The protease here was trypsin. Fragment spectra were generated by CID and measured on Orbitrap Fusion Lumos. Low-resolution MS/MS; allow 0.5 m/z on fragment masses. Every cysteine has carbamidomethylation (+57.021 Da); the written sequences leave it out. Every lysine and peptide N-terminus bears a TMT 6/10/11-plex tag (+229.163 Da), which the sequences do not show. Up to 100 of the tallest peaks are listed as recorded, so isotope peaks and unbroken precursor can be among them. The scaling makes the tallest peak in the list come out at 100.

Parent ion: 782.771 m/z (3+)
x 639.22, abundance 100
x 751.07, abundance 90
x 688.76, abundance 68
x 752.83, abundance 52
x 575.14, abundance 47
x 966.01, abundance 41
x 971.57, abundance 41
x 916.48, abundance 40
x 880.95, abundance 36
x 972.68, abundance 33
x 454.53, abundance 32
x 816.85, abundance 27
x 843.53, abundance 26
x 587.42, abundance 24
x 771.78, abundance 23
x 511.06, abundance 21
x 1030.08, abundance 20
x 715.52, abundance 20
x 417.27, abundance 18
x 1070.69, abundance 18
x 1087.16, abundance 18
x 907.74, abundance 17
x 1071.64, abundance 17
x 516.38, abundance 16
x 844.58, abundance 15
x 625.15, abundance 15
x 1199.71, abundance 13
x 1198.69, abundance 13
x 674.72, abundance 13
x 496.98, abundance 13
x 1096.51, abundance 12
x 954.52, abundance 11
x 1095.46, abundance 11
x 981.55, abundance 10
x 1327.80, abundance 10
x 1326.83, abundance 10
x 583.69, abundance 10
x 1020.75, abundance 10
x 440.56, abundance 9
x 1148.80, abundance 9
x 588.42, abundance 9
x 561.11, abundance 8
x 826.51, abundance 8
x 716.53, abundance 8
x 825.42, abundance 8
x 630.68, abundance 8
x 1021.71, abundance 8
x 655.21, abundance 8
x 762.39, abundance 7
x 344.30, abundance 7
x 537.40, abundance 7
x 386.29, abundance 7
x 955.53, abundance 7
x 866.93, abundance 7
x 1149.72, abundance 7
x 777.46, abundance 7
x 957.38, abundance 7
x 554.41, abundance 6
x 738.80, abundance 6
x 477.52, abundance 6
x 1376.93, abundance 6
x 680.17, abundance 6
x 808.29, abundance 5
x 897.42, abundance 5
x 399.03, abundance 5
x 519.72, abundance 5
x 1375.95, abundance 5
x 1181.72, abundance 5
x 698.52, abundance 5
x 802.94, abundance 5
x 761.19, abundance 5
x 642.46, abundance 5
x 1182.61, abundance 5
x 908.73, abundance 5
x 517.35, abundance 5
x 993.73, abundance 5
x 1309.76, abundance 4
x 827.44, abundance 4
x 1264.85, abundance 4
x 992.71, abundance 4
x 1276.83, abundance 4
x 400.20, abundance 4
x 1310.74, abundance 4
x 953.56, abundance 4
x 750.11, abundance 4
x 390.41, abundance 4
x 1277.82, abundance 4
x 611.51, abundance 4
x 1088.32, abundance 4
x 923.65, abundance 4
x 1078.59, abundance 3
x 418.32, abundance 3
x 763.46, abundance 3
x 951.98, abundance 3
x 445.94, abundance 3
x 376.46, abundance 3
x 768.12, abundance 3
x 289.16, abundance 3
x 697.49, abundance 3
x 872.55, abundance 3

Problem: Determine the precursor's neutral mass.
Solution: The neutral mass is 2345.291 Da, from (m/z − 1.00728) × 3.

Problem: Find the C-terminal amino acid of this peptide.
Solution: Arginine, i.e. R.

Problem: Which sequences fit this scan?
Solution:
* RPAPQQIQQVQQQAVQNR [99%]

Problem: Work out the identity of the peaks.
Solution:
- 289.16: y2
- 417.27: y3
- 516.38: y4
- 587.42: y5
- 715.52: y6
- 843.53: y7
- 971.57: y8
- 1070.69: y9
- 1198.69: y10
- 1326.83: y11
- 386.29: b1
- 554.41: b3
- 454.53: b6 2+
- 511.06: b7 2+
- 1148.80: b8
- 575.14: b8 2+
- 1276.83: b9
- 639.22: b9 2+
- 1375.95: b10
- 688.76: b10 2+
- 752.83: b11 2+
- 816.85: b12 2+
- 880.95: b13 2+
- 916.48: b14 2+
- 966.01: b15 2+
- 697.49: y6-H2O
- 825.42: y7-H2O
- 826.51: y7-NH3
- 953.56: y8-H2O
- 954.52: y8-NH3
- 1181.72: y10-NH3
- 1309.76: y11-NH3
- 537.40: b3-NH3
- 992.71: a7
- 907.74: b6 or b14-NH3 2+
- 1020.75: b7 or b16-H2O 2+
- 418.32: y3 iso1
- 517.35: y4 iso1
- 588.42: y5 iso1
- 716.53: y6 iso1
- 827.44: y7-NH3 iso1
- 844.58: y7 iso1
- 955.53: y8-NH3 iso1
- 1149.72: b8 iso1
- 1277.82: b9 iso1
- 1310.74: y11-NH3 iso1
- 1327.80: y11 iso1

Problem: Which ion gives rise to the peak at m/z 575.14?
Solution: m/z 575.14 is due to b8 2+, that is, the first 8 residues (RPAPQQIQ), charge 2+.

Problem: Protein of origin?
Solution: SWI/SNF-related matrix-associated actin-dependent regulator of chromatin subfamily D member 1 (SMARCD1, Q96GM5), residues 102 to 119.